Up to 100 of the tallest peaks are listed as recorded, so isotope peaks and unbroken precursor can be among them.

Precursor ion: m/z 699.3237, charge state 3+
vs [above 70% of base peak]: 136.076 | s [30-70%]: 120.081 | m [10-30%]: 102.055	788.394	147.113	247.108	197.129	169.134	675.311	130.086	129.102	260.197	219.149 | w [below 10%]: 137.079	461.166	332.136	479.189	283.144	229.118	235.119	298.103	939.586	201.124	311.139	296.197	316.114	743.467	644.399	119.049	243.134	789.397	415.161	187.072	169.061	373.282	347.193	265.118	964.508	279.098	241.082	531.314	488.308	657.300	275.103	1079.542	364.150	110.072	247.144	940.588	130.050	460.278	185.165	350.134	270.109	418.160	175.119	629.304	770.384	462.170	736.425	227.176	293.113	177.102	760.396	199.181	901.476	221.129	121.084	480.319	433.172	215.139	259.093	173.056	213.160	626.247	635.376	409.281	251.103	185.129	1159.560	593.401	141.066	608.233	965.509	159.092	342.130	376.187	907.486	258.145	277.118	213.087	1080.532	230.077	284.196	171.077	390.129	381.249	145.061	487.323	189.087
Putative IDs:
  EGEYFVEYDGGNTFN[Deamidated]ILK [98%]
Precursor mass error: +3.4 ppm | Backbone bonds with an ion: 12 of 17 | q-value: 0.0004 | Protein: Alpha-2u globulin (Q9JJI0) | Precursor neutral mass: 2094.949 Da
Peak labels: {"102.055": "a1", "120.081": "immonium F", "121.084": "immonium F isotope", "129.102": "y1-H2O", "130.086": "y1-NH3", "136.076": "immonium Y", "137.079": "immonium Y isotope", "145.061": "int DG-CO", "147.113": "y1", "169.061": "b2-H2O", "173.056": "int DG", "187.072": "b2", "199.181": "int IL-CO", "201.124": "int VE-CO", "219.149": "int FV-CO", "227.176": "int IL", "229.118": "int VE", "230.077": "int DGG", "247.144": "int FV", "251.103": "int YD-CO", "260.197": "y2", "265.118": "int EY-CO", "275.103": "int EY-H2O", "279.098": "int YD", "283.144": "int YF-CO", "293.113": "int EY", "298.103": "b3-H2O", "311.139": "int YF", "316.114": "b3", "350.134": "int GEY", "364.150": "int TFN[Deamidated]", "373.282": "y3", "376.187": "int FVE", "461.166": "b4-H2O", "462.170": "b4-H2O isotope", "488.308": "y4", "608.233": "b5-H2O", "626.247": "b5", "635.376": "y5", "736.425": "y6", "907.486": "y8", "964.508": "y9", "965.509": "y9 isotope", "1079.542": "y10"}

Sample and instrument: The sample derives from Rattus norvegicus. Experimental condition: method: nanoLC-MS/MS, data-dependent acquisition, label-free. The proteins had been digested by trypsin.